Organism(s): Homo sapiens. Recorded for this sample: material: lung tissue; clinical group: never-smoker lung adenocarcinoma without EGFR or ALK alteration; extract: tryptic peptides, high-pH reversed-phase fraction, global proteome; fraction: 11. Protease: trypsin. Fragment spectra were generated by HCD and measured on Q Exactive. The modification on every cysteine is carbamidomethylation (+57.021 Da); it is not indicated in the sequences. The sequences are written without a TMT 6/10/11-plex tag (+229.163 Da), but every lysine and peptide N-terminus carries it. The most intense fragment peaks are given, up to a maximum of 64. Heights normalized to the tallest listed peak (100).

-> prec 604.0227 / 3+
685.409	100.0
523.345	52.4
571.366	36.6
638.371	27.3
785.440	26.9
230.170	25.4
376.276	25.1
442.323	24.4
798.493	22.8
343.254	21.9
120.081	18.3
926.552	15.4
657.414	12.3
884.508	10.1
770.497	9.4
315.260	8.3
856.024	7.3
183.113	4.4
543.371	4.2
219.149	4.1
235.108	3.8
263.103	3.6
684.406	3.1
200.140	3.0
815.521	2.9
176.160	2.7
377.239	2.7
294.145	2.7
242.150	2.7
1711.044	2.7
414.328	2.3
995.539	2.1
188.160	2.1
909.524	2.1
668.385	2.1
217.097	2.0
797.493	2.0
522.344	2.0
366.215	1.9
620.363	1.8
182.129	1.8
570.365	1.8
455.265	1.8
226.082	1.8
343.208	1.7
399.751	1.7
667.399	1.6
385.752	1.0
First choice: IVENIQVFDFK
Posterior probability: 99%
PTMs: only the fixed ones
Elemental formula: C80[13C]8H138N16[15N]2O22
Precursor mass error: +1.1 ppm
Explained intensity: 89%
Residues the ladder does not order: none
Peak assignments: immonium F 120.08, whole tag 230.17, FD-28 internal 235.11, IQ internal 242.15, FD internal 263.10, a1 315.26, b1 343.25, y1 376.28, a2 414.33, b2 442.32, NIQV internal 455.27, y2 523.35, a3 543.37, b3 571.37, y3-18 620.36, y3 638.37, a4 657.41, b4-18 667.40, b4-17 668.39, b4 685.41, a5 770.50, y4 785.44, b5 798.49, y5 884.51, b6-17 909.52, b6 926.55, y6-17 995.54